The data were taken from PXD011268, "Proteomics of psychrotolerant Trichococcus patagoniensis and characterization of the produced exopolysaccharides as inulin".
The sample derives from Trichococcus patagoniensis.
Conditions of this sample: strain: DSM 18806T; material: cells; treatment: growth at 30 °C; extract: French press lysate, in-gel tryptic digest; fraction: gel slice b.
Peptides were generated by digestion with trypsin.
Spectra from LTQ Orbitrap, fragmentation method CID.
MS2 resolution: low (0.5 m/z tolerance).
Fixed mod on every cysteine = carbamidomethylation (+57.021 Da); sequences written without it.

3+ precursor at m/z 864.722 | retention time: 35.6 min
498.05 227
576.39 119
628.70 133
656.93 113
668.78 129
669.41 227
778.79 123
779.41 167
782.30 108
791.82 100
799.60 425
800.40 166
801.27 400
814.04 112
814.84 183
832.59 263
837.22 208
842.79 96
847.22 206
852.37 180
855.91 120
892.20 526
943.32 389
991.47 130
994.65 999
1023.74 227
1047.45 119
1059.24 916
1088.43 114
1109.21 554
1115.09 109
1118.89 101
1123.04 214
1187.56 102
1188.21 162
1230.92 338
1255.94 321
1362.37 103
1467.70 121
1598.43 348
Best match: MSEQACEEAGYKVDPEVSM(+15.99)IFR
Reliability: 0.99
Modified residues: oxidation on M19
Explained intensity: 55%
Bond coverage: 12 of 21
Protein's organism: Trichococcus patagoniensis
Neutral mass: 2591.144 Da
Order not shown by the fragments: G10-Y11, K12-V13, P15-V17, S18-R22
Peak annotations:
498.05 227 unassigned
576.39 119 unassigned
628.70 133 b11²⁺
656.93 113 unassigned
668.78 129 y11²⁺
669.41 227 y5
778.79 123 y13²⁺
779.41 167 unassigned
782.30 108 unassigned
791.82 100 unassigned
799.60 425 b14²⁺
800.40 166 unassigned
801.27 400 unassigned
814.04 112 unassigned
814.84 183 y14²⁺
832.59 263 unassigned
837.22 208 unassigned
842.79 96 unassigned
847.22 206 unassigned
852.37 180 unassigned
855.91 120 unassigned
892.20 526 unassigned
943.32 389 y16²⁺
991.47 130 unassigned
994.65 999 y8
1023.74 227 y17²⁺
1047.45 119 unassigned
1059.24 916 y18²⁺
1088.43 114 unassigned
1109.21 554 y9
1115.09 109 unassigned
1118.89 101 unassigned
1123.04 214 y19²⁺
1187.56 102 y20²⁺
1188.21 162 unassigned
1230.92 338 y21²⁺
1255.94 321 unassigned
1362.37 103 unassigned
1467.70 121 unassigned
1598.43 348 b14